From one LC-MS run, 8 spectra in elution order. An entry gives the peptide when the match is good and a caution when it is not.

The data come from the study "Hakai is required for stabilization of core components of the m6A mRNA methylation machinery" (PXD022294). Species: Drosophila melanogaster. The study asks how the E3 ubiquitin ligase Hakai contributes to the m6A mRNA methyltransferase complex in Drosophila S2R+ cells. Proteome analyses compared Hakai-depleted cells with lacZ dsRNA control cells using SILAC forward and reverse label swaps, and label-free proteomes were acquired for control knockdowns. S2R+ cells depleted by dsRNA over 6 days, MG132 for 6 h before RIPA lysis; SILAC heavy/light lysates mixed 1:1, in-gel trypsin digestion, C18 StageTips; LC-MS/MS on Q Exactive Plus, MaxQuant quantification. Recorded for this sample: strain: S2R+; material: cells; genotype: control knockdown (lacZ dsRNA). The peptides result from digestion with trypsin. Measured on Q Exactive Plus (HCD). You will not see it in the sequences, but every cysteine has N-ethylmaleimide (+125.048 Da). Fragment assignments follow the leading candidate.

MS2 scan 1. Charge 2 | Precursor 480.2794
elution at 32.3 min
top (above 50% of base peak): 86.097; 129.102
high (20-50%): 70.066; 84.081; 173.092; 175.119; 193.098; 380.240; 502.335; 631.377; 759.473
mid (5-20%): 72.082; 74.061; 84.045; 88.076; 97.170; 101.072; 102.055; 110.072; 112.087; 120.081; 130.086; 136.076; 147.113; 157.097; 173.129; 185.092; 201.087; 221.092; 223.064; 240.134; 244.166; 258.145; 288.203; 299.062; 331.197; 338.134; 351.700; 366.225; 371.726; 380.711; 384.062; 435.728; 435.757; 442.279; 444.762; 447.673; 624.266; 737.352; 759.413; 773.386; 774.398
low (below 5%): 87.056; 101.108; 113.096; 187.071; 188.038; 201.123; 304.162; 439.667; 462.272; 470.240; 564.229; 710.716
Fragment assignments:
86.097 → imm(L/I)
380.240 → y6++
84.081 → imm(K-NH3)
631.377 → y5
175.119 → y1
759.473 → y6
173.092 → a2
502.335 → y4
201.087 → b2
112.087 → imm(R-NH3)
102.055 → imm(E)
444.762 → y7++
435.757 → y7-H2O++
74.061 → imm(T)
84.045 → imm(E-H2O)
371.726 → y6-NH3++
288.203 → y2
101.108 → imm(K)
Candidate sequences:
#1 AEKETIIR [95%]
Protein match: Structural maintenance of chromosomes protein (glu, Q9U6I2)
Protein's organism: Drosophila melanogaster

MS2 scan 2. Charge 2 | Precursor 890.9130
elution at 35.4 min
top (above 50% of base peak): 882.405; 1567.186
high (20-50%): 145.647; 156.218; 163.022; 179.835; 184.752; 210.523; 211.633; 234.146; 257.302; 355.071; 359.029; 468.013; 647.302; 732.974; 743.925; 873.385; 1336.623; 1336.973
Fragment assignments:
882.405 → p-NH3++
1336.623 → y12
647.302 → b6
234.146 → y2
Candidate sequences:
#1 NSDKTTLDNATEEQSK [60%]

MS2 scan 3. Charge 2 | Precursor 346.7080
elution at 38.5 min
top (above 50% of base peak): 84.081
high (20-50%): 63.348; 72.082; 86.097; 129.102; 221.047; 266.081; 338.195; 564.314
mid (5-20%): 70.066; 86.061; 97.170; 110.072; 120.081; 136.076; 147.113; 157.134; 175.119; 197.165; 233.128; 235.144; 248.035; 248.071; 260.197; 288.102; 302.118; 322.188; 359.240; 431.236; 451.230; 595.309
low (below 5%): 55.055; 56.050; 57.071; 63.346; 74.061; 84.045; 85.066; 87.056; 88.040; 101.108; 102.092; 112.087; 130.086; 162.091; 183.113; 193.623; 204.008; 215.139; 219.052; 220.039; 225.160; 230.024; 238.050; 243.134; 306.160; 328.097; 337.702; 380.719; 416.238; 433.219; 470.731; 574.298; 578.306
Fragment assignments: no assignments
Candidate sequences: no confident match

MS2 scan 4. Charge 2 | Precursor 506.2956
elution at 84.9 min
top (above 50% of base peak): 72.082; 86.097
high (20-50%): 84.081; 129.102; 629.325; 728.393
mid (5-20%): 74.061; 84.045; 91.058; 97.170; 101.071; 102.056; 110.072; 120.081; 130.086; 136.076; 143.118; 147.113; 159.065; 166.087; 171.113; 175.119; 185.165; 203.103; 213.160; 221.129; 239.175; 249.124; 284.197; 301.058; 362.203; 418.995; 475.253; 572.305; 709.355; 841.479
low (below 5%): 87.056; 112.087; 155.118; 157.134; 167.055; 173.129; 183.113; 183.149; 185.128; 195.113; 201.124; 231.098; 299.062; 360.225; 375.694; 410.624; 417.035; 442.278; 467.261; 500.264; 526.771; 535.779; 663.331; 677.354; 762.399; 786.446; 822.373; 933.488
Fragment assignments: no assignments
Candidate sequences: no reliable match

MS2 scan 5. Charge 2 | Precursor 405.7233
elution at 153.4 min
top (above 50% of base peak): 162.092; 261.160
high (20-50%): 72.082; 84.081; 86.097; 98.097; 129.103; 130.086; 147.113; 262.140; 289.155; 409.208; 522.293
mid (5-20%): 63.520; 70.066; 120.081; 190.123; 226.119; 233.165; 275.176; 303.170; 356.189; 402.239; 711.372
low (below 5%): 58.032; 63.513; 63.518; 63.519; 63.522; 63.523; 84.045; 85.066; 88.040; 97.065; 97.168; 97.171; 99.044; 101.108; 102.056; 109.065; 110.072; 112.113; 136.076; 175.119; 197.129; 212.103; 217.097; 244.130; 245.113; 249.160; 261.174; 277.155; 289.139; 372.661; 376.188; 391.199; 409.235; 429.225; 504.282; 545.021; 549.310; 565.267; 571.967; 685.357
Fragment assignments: no assignments
Candidate sequences: not identified

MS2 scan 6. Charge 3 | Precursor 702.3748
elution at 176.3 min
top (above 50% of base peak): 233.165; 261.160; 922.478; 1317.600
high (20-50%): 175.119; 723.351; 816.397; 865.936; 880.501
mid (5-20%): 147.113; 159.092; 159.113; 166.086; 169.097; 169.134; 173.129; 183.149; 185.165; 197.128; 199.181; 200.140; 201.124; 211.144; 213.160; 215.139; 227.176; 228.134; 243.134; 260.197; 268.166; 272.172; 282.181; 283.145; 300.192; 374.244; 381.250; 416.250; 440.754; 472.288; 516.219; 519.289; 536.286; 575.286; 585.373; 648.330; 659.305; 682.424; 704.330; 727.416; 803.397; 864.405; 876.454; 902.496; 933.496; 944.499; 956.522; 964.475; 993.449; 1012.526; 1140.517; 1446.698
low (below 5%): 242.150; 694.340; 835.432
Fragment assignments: no assignments
Candidate sequences: no confident match
Several fragments fit a peptide of similar m/z: YLHSLLIQFEDTEGSSIR, 3+, precursor 703.36. Ions: y1 175.119, y5 519.289, y6 648.330, b6 727.416, y8 864.405, y9 993.449, y10 1140.517

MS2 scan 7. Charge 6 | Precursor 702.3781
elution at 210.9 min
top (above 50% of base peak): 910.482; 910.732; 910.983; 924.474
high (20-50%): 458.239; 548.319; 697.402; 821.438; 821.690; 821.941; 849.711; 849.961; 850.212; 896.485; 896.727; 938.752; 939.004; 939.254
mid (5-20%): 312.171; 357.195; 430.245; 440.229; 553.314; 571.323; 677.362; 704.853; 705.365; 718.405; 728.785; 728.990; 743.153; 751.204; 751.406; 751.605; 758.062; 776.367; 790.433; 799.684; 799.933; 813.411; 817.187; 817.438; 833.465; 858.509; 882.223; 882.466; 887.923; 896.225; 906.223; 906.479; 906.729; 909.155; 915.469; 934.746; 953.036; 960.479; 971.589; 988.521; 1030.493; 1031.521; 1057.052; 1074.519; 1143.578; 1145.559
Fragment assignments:
924.474 → y15++
548.319 → y4
458.239 → b4
440.229 → b4-H2O
430.245 → a4
1143.578 → y9
1030.493 → y8
915.469 → y7
677.362 → y5
988.521 → y16++
704.853 → y11++
553.314 → b5-H2O
571.323 → b5
1057.052 → y17++
Candidate sequences:
#1 TLGWLGGELSNLTDRLLVSAHKPTLQHQIDTHEPIYR [90%]
Protein match: Short stop, isoform H (shot, A1Z9J3)
Protein's organism: Drosophila melanogaster

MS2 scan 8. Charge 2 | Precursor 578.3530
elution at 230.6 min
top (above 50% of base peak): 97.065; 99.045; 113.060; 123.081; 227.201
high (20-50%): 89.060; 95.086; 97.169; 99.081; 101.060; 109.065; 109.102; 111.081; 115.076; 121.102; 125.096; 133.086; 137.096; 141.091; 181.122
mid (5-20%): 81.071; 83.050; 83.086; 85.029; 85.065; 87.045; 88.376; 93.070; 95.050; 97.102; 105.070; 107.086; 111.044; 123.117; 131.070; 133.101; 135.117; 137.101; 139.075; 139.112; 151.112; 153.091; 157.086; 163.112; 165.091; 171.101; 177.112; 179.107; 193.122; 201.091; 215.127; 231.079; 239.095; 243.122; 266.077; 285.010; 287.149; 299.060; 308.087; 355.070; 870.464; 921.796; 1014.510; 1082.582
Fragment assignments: no assignments
Candidate sequences: no reliable match